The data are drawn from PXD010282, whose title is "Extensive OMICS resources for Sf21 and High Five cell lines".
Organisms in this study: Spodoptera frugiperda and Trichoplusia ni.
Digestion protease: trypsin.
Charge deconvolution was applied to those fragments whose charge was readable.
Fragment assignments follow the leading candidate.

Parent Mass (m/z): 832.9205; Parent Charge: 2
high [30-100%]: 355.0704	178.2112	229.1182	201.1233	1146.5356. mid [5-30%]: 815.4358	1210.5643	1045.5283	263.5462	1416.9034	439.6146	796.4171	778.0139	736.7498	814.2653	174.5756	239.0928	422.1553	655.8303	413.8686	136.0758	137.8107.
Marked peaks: y10 at 1210.56; b2 at 229.12; a2 at 201.12
Assignment: DIILTTM(+15.99)QEQLMGR
Match confidence: weak, 45%
Runners-up: DIILTTMQEQLM(+15.99)GR [very weak, 15%]; other [weak, 40%]
The peaks do not settle the modification site.